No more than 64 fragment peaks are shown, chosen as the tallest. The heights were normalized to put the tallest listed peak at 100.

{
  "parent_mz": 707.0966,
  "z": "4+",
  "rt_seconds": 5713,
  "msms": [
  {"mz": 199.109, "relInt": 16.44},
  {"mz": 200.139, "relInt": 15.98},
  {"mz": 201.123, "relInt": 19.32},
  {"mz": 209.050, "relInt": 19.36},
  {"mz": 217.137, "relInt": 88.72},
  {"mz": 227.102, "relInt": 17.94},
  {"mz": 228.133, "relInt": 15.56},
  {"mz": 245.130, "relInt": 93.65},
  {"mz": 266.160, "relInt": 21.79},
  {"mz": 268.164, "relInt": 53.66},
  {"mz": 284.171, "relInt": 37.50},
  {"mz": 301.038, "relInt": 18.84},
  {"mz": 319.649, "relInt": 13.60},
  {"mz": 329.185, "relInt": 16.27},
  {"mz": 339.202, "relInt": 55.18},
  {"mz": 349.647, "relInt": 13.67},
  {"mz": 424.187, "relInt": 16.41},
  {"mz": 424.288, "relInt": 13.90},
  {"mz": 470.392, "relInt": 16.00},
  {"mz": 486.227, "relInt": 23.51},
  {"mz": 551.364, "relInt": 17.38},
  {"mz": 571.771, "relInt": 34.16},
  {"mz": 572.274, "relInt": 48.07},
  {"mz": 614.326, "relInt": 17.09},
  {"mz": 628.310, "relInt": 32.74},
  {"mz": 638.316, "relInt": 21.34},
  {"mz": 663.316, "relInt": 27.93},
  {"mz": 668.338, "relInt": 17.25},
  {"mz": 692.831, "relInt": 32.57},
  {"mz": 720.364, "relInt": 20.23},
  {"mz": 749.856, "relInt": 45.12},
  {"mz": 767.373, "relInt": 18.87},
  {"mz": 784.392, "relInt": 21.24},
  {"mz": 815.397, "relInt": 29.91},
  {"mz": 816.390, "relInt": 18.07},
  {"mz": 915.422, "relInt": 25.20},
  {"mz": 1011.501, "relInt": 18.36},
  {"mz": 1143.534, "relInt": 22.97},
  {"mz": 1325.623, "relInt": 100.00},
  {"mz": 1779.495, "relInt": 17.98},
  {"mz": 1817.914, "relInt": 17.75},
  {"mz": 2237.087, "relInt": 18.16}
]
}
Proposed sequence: FPNHHPDPTVLENLADLMQAVSDHK (prob. 0.90)
Calculated monoisotopic mass: 2824.3603 Da
Precursor error: -1.0 ppm
Bond coverage: 10 of 24
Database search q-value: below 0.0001
Protein: Bifunctional Phosphomannomutase/phosphoglucomutase (manB, A0A0K2GFY5)
Protein positions: 202-226
Taxon: Nitrospira moscoviensis
Stretches of unproven order: F1-P2, N3-V10, L14-A15, D16-L17, Q19-V21, S22-D23, H24-K25
Peak assignments: 199.109 int PT; 200.139 int NL-CO; 201.123 int TV; 217.137 a2; 228.133 int NL; 245.130 b2; 266.160 y2-H2O; 284.171 y2; 486.227 y4; 571.771 b10^2; 572.274 y10^2; 628.310 b11^2; 638.316 y6-H2O; 692.831 b12^2; 749.856 b13^2; 767.373 y7-NH3; 784.392 y7; 915.422 y8; 1011.501 y9-NH3; 1143.534 y10

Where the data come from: The origin of the sample is Nitrospira moscoviensis. Experimental condition: run type: fraction series; strain: M-1; genome: NZ_CP011801.1; material: cells; medium: NOB mineral salts medium with nitrite; setting: membrane bioreactor, steady state; extract: soluble protein fraction, high pH reversed-phase fractionated; fraction: high pH fraction 8. The proteins were cleaved with trypsin. The data come from Q Exactive.